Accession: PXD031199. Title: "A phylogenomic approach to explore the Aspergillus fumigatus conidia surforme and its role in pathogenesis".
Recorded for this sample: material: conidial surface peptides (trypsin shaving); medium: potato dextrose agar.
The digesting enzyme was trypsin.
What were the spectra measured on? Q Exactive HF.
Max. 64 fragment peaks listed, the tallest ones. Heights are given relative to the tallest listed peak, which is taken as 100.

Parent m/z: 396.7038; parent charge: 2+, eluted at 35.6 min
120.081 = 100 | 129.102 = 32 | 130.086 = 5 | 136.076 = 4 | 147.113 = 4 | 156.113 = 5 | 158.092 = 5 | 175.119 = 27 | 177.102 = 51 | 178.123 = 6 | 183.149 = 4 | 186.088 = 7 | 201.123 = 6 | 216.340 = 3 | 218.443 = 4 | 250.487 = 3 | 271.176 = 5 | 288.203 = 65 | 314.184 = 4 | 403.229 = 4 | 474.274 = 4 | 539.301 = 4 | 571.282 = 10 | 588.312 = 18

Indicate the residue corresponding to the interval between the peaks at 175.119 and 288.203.
The separation is 113.084, consistent with leucine or isoleucine (L/I) at residue mass 113.084.

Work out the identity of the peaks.
175.119 y1 +R | 288.203 y2 +L | 403.229 y3 +D | 588.312 y5 +NA | 158.092 y1-NH3 | 271.176 y2-NH3 | 571.282 y5-NH3 | 177.102 a2 | 186.088 internal NA | 120.081 imm(F)

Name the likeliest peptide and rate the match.
GFNADLR - very high, 99%

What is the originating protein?
Elongation factor 2 (IFM46972_04705, A0A8H3RXQ3, Aspergillus udagawae), residues 835 to 841 (other genes whose proteins hold it: 2).

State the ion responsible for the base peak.
m/z 120.081 represents imm(F), namely the immonium ion of phenylalanine.